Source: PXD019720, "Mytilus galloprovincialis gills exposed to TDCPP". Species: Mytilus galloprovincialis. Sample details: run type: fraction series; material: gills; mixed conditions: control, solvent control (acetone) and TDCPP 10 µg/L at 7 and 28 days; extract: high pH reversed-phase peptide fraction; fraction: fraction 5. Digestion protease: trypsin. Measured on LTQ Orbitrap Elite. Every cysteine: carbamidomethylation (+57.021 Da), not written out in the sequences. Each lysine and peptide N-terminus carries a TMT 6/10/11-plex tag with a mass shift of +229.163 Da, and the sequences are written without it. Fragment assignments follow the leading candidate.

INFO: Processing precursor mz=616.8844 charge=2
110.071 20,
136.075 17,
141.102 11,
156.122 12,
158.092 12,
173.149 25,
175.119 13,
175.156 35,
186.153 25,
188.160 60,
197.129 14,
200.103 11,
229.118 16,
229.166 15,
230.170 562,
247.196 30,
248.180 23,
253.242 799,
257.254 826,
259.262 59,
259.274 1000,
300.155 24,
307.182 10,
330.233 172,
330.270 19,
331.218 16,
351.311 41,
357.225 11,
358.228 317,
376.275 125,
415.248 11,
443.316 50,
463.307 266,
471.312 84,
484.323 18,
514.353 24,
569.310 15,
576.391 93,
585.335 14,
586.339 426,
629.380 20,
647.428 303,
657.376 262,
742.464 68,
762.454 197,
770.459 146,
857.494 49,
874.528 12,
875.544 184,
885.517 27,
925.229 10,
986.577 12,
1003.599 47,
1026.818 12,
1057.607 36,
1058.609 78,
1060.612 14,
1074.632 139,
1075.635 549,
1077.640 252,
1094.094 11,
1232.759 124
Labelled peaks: 376.275: y1 | 463.307: y2 | 576.391: y3 | 647.428: y4 | 762.454: y5 | 875.544: y6 | 358.228: b1 | 471.312: b2 | 586.339: b3 | 657.376: b4 | 770.459: b5 | 857.494: b6 | 569.310: b3-NH3 | 330.233: a1 | 443.316: a2 | 629.380: a4 | 742.464: a5 | 1232.759: prec | 300.155: int IDA | 230.170: cleaved tag
Top candidate: QIDAISK [99%]
Theoretical neutral mass: 1231.7542 Da
Explained intensity: 44%
Bonds covered: 6 of 6
Precursor neutral mass: 1231.754 Da